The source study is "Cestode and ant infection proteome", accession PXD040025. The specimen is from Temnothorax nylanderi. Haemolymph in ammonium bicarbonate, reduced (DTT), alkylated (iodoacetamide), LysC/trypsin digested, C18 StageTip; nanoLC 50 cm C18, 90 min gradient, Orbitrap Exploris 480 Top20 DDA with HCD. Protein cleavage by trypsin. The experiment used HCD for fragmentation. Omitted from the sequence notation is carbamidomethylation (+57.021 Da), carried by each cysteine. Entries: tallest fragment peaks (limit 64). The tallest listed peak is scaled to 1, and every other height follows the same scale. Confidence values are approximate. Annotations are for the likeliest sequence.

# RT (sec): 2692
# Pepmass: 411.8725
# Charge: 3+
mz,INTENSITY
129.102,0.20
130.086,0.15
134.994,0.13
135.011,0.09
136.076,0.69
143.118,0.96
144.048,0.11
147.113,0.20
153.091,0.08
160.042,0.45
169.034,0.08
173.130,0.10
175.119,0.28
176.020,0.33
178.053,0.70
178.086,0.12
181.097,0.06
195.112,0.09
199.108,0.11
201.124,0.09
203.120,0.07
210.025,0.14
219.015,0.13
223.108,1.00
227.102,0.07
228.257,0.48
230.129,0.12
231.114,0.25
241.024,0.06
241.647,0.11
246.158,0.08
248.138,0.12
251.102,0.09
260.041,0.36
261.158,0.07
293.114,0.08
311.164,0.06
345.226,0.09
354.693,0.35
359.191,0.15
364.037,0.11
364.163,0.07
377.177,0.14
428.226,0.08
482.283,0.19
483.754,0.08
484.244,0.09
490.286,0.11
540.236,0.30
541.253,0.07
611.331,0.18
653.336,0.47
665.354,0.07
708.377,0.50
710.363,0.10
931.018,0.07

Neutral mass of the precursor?
Taking the proton mass 1.00728 off the m/z and then multiplying by 3 gives 1232.596 Da.

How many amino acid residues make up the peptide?
The peptide is 10 residues long.

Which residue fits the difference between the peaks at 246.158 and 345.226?
For a gap of 99.068, the match is valine (V), with residue mass 99.068.

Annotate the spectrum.
175.119 -> y1; 246.158 -> y2; 345.226 -> y3; 482.283 -> y4; 241.647 -> y4++; 611.331 -> y5; 708.377 -> y6; 354.693 -> y6++; 428.226 -> y7++; 251.102 -> b2; 223.108 -> a2; 364.163 -> int. PEH; 136.076 -> immonium Y

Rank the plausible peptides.
SYQFPEHVAR
Match probability: 99%

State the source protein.
Protein yellow-like (LOC112464557, A0A6J1R2R6, Temnothorax curvispinosus), residues 164 to 173 (other genes whose proteins hold it: 1).

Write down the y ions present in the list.
y1, y2, y3, y4, y5, y6 and y7.

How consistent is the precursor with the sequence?
The calculated m/z equals 411.8719; accordingly, the error equals +1.5 ppm.

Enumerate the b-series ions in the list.
b2.